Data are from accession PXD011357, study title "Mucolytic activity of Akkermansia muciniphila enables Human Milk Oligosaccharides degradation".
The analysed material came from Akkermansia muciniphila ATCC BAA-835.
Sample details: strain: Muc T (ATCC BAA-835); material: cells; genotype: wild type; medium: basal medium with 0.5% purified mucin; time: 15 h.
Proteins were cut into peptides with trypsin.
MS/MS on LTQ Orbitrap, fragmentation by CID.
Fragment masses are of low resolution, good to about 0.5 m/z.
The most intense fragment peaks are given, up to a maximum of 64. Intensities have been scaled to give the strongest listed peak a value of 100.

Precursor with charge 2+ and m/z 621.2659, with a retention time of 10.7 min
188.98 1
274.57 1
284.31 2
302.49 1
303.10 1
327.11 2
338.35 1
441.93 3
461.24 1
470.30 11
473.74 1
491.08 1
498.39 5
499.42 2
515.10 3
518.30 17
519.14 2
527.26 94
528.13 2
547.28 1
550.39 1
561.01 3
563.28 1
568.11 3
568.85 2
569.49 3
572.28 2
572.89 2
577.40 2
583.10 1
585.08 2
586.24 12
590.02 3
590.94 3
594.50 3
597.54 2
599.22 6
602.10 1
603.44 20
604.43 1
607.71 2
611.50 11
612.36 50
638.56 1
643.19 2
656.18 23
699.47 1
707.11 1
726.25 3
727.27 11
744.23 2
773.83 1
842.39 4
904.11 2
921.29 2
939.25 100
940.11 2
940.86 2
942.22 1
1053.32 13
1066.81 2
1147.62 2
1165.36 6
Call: STNPDAGTC[Carbamidomethyl]YR (0.99)
Molecular formula: C49H76N16O20S
Theoretical neutral mass: 1240.5143 Da
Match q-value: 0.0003
Protein: Thiamine-phosphate synthase (thiE, B2UP54)
Precursor neutral mass: 1240.517 Da
Order taken from the database: S1-T2, T8-C9, Y10-R11
Ion assignments:
mz,ion
939.25,y8
527.26,y9^2+
612.36,precursor-H2O^2+
656.18,y5
518.30,y9-H2O^2+
1053.32,y9
586.24,b6
727.27,y6
470.30,y8^2+
599.22,y4
842.39,y7
568.11,b6-H2O
515.10,b5
726.25,b8-H2O
568.85,y10-H2O^2+
921.29,y8-H2O
940.11,y8 isotope
904.11,b9